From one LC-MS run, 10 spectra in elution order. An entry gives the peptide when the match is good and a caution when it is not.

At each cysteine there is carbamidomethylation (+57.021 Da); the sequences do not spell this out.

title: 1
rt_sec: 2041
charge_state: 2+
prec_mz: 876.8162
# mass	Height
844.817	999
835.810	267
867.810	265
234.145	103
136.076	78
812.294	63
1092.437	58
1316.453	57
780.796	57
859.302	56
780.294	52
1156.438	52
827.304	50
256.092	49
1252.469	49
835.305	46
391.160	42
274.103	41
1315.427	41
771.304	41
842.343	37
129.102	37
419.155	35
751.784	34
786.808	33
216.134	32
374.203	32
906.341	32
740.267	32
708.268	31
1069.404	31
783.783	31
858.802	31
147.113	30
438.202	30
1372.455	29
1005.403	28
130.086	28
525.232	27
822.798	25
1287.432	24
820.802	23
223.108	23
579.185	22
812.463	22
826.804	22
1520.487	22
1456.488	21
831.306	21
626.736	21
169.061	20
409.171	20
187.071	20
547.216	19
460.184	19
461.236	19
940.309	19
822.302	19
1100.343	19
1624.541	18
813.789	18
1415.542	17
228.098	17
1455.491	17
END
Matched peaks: -
Top hit: unknown

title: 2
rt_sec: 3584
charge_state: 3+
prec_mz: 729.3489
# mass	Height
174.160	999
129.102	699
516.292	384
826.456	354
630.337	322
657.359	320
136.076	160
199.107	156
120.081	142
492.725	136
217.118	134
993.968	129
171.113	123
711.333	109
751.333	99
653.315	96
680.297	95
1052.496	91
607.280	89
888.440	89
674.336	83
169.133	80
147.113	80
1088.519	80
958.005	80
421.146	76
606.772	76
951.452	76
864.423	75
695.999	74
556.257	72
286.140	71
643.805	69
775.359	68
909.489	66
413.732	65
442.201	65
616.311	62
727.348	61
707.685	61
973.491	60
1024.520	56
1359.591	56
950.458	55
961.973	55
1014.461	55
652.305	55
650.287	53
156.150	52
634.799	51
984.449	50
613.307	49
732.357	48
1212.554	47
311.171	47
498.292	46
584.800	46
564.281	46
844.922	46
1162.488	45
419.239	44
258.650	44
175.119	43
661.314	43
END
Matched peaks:
* 175.119 = y1
* 419.239 = y3
* 516.292 = y4
* 258.650 = y4(2+)
* 630.337 = y5
* 826.456 = y7
* 413.732 = y7(2+)
* 973.491 = y8
* 1088.519 = y9
* 727.348 = y12(2+)
* 950.458 = y16(2+)
* 993.968 = y17(2+)
* 199.107 = b2
* 286.140 = b3
* 732.357 = b7
* 984.449 = b9
* 492.725 = b9(2+)
* 1212.554 = b11
* 1359.591 = b12
* 680.297 = b12(2+)
* 613.307 = y5-NH3
* 909.489 = y8-CH4SO
* 1024.520 = y9-CH4SO
* 961.973 = y17-CH4SO(2+)
* 171.113 = a2
* 707.685 = prec-CH4SO(3+)
* 311.171 = PVN internal
* 120.081 = immonium F
Top hit: TPSFEGIHDIDM[Oxidation]PVNPPFR selected as M+1
ID confidence: firm
Modified residues: oxidation on M12 | Bonds covered: 11 of 18 | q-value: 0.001

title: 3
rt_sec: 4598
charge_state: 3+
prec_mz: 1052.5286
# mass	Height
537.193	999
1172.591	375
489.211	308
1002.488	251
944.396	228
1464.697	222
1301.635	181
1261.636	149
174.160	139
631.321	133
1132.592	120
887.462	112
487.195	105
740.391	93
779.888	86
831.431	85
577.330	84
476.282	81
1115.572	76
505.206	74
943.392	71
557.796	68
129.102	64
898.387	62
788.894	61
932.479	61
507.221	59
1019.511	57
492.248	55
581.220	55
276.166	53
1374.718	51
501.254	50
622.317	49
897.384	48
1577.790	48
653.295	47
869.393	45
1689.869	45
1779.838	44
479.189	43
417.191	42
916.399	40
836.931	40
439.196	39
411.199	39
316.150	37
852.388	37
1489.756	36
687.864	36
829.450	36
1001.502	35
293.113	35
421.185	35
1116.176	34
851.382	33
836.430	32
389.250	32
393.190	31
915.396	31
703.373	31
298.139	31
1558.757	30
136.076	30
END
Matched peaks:
* 276.166 = y2
* 389.250 = y3
* 476.282 = y4
* 577.330 = y5
* 740.391 = y6
* 887.462 = y7
* 1002.488 = y8
* 1115.572 = y9
* 1172.591 = y10
* 1301.635 = y11
* 1464.697 = y12
* 1577.790 = y13
* 1779.838 = y15
* 703.373 = b7
* 831.431 = b8
* 932.479 = b9
* 1019.511 = b10
* 1132.592 = b11
* 1261.636 = b12
* 631.321 = b12(2+)
* 1374.718 = b13
* 687.864 = b13(2+)
* 1489.756 = b14
* 788.894 = b15(2+)
* 1689.869 = b16
* 1001.502 = b10-H2O
* 501.254 = b10-H2O(2+)
* 557.796 = b11-H2O(2+)
* 622.317 = b12-H2O(2+)
* 1558.757 = b15-H2O
* 779.888 = b15-H2O(2+)
* 836.430 = b16-H2O(2+)
* 293.113 = YE internal
* 298.139 = IDS-H2O internal
* 316.150 = IDS internal
* 136.076 = immonium Y
* 836.931 = b16-H2O(2+)+i
Top hit: RTLSSSAQTSIEIDSLYEGIDFYTSITR selected as M+2
ID confidence: firm
Modified residues: none | Bonds covered: 20 of 27 | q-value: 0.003

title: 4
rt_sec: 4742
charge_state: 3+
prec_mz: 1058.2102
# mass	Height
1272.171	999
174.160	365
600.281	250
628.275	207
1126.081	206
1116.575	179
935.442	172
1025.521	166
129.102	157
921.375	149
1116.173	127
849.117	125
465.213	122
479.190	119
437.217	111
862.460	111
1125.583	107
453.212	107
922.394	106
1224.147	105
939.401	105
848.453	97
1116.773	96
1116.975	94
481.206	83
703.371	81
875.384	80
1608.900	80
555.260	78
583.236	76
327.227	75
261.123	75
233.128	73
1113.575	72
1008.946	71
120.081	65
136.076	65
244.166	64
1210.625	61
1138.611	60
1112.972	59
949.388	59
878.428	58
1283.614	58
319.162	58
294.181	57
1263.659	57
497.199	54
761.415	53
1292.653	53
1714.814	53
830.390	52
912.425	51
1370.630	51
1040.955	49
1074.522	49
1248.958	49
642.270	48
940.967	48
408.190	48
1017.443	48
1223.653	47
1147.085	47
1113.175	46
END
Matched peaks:
* 244.166 = y2
* 761.415 = y8
* 862.460 = y9
* 1025.521 = y10
* 1138.611 = y11
* 1608.900 = y15
* 1125.583 = y21(2+)
* 1223.653 = y23(2+)
* 1272.171 = y24(2+)
* 481.206 = b4
* 628.275 = b5
* 129.102 = y1-H2O
* 1116.575 = y21-H2O(2+)
* 1263.659 = y24-NH3(2+)
* 453.212 = a4
* 600.281 = a5
* 294.181 = PPV internal
* 408.190 = PYF internal
* 465.213 = GPYF internal
* 642.270 = PVNSED internal
* 120.081 = immonium F
* 136.076 = immonium Y
* 1126.081 = y21(2+)+i
* 1224.147 = y23(2+)+i
Top hit: YGPYFPPVPVNSEDPLFLLYTSGSTGKPK selected as M+2
ID confidence: good
Modified residues: none | Bonds covered: 10 of 28 | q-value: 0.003

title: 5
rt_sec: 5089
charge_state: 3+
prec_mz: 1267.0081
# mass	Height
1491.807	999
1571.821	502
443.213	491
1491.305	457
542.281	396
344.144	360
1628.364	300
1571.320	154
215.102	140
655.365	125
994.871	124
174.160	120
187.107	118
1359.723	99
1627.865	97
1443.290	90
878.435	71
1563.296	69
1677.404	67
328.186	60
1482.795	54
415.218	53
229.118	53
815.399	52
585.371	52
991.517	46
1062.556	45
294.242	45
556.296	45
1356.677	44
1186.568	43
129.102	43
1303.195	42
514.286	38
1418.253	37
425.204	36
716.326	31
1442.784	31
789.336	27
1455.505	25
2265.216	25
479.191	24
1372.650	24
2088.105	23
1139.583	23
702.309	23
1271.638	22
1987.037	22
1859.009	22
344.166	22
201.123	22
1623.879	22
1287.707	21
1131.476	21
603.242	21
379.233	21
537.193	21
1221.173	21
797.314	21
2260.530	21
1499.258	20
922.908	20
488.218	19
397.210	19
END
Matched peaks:
* 878.435 = y8
* 991.517 = y9
* 1062.556 = y10
* 1359.723 = y13
* 1987.037 = y18
* 1442.784 = y27(2+)
* 1491.305 = y28(2+)
* 1571.320 = y29(2+)
* 1627.865 = y30(2+)
* 1677.404 = y31(2+)
* 215.102 = b2
* 344.144 = b3
* 443.213 = b4
* 542.281 = b5
* 655.365 = b6
* 815.399 = b7
* 1356.677 = b12
* 129.102 = y1-H2O
* 1482.795 = y28-NH3(2+)
* 425.204 = b4-H2O
* 187.107 = a2
* 415.218 = a4
* 514.286 = a5
* 201.123 = TV internal
* 229.118 = VE internal
* 328.186 = VEV internal
* 379.233 = PPAL internal
* 1443.290 = y27(2+)+i
* 1491.807 = y28(2+)+i
* 1571.821 = y29(2+)+i
* 1628.364 = y30(2+)+i
Top hit: DVEVVICPPALYLGLAVEQNKQPTVAIGAQNVFDK selected as M+3
ID confidence: good
Modified residues: only the fixed ones | Bonds covered: 13 of 34 | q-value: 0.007

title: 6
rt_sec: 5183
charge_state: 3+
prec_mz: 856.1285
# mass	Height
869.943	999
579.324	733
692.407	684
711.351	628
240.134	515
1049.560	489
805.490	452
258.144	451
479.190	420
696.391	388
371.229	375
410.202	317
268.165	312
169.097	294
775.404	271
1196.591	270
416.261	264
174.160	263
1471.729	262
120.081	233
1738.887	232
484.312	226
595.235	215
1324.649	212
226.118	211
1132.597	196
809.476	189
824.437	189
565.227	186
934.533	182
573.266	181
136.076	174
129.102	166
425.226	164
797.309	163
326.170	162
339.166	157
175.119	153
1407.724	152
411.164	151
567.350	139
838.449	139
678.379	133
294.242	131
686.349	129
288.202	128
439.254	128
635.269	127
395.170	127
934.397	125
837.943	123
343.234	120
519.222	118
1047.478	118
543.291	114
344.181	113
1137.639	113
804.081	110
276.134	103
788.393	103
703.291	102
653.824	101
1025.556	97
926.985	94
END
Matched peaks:
* 175.119 = y1
* 288.202 = y2
* 416.261 = y3
* 579.324 = y4
* 692.407 = y5
* 805.490 = y6
* 934.533 = y7
* 1049.560 = y8
* 1196.591 = y9
* 1324.649 = y10
* 1471.729 = y11
* 1738.887 = y14
* 869.943 = y14(2+)
* 258.144 = b3
* 371.229 = b4
* 484.312 = b5
* 1132.597 = y9-CH4SO
* 653.824 = y10-H2O(2+)
* 1407.724 = y11-CH4SO
* 837.943 = y14-CH4SO(2+)
* 240.134 = b3-H2O
* 696.391 = b7-H2O
* 809.476 = b8-H2O
* 343.234 = a4
* 169.097 = PA internal
* 268.165 = PAV internal
* 276.134 = FQ internal
* 326.170 = IET-H2O internal
* 344.181 = IET internal
* 543.291 = PAVFQ internal
* 120.081 = immonium F
* 136.076 = immonium Y
* 838.449 = y14-CH4SO(2+)+i
Top hit: ASVLIETIPAVFQM[Oxidation]DEIIYQLR selected as M+1
ID confidence: firm
Modified residues: oxidation on M14 | Bonds covered: 15 of 21 | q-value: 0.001

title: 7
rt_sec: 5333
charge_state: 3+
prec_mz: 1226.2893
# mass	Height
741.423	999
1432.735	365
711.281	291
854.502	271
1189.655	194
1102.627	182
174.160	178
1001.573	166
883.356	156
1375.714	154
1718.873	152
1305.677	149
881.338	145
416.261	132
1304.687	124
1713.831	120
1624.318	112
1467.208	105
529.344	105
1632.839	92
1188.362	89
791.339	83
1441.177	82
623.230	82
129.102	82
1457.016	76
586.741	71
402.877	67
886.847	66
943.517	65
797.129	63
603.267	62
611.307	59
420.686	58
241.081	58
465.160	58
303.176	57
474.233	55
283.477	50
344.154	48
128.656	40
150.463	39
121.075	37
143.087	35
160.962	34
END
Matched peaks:
* 303.176 = y2
* 416.261 = y3
* 529.344 = y4
* 741.423 = y6
* 854.502 = y7
* 1001.573 = y8
* 1102.627 = y9
* 1189.655 = y10
* 1304.687 = y11
* 1375.714 = y12
* 1432.735 = y13
* 1718.873 = y16
* 1467.208 = b28(2+)
* 241.081 = b2-H2O
* 611.307 = b6-H2O
* 344.154 = SAQG internal
Top hit: EEGISLISLFDHEEIGSVSAQGADSTFLPDIIQR selected as M+3
ID confidence: good
Modified residues: none | Bonds covered: 12 of 33 | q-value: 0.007

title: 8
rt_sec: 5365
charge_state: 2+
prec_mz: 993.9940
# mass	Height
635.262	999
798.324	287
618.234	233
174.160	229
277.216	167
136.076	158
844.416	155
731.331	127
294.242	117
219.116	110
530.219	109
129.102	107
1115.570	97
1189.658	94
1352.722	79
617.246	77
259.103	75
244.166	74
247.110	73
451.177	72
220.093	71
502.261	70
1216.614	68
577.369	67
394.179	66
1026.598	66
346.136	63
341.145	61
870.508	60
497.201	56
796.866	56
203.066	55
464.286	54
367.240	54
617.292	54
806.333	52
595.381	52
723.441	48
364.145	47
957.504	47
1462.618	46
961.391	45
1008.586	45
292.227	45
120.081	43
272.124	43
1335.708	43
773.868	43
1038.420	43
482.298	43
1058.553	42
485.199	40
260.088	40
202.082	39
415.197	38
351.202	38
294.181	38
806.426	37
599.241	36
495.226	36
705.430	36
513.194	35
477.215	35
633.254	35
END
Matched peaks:
* 220.093 = y2
* 364.145 = y4
* 451.177 = y5
* 635.262 = y7
* 798.324 = y8
* 961.391 = y9
* 482.298 = b5
* 595.381 = b6
* 723.441 = b7
* 870.508 = b8
* 1026.598 = b10
* 1189.658 = b11
* 1352.722 = b12
* 202.082 = y2-H2O
* 203.066 = y2-NH3
* 259.103 = y3-H2O
* 260.088 = y3-NH3
* 346.136 = y4-H2O
* 617.246 = y7-H2O
* 618.234 = y7-NH3
* 351.202 = b4-H2O
* 464.286 = b5-H2O
* 577.369 = b6-H2O
* 705.430 = b7-H2O
* 1008.586 = b10-H2O
* 1335.708 = b12-NH3
* 272.124 = PSS internal
* 530.219 = PSSSGN internal
* 120.081 = immonium F
* 136.076 = immonium Y
Top hit: GPLTLLQFGVYYPSSSGNS
ID confidence: firm
Modified residues: none | Bonds covered: 10 of 18 | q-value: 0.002

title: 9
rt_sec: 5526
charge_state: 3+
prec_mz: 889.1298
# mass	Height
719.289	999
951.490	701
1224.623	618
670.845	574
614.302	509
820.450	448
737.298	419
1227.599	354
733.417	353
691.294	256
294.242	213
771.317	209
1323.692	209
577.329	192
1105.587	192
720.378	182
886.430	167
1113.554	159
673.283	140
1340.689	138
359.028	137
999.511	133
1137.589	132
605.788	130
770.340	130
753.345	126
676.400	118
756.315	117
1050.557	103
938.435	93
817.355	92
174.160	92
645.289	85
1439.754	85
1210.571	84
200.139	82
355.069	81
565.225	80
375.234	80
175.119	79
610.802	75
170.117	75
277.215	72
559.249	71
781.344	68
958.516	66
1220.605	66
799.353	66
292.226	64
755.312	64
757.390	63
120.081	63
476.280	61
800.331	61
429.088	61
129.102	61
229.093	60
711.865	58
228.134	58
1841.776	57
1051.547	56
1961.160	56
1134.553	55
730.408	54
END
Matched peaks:
* 175.119 = y1
* 375.234 = y3
* 476.280 = y4
* 577.329 = y5
* 676.400 = y6
* 733.417 = y7
* 820.450 = y8
* 951.490 = y9
* 1050.557 = y10
* 1137.589 = y11
* 1224.623 = y12
* 1323.692 = y13
* 757.390 = b7
* 886.430 = b8
* 999.511 = b9
* 1113.554 = b10
* 1227.599 = b11
* 1340.689 = b12
* 1439.754 = b13
* 1210.571 = b11-NH3
* 200.139 = LN-CO internal
* 228.134 = LN internal
* 229.093 = NN internal
Top hit: LPQPSYAELNNLVSSVMSGVTTSLR selected as M+2
ID confidence: firm
Modified residues: none | Bonds covered: 17 of 24 | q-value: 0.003

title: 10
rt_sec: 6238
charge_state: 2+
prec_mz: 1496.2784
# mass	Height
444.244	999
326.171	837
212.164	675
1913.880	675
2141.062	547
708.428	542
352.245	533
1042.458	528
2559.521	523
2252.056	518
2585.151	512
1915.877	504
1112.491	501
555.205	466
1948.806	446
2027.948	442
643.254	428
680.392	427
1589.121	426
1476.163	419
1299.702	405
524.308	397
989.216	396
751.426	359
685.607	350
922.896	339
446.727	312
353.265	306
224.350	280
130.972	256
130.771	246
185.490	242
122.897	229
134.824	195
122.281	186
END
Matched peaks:
* 444.244 = y4
* 1112.491 = y10
* 1913.880 = y18
* 680.392 = b7
Top hit: VGVPIDVVALINDTTGTLVASMYTDPEAK selected as M+2
ID confidence: tentative

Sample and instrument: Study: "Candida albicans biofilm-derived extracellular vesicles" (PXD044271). Sample organism: Candida albicans. Sample conditions: strain: SC5314; material: biofilm-derived extracellular vesicles; medium: RPMI 1640 with HEPES; time: 48 h biofilm growth. Proteolytic enzyme: trypsin. Acquired on Q Exactive HF.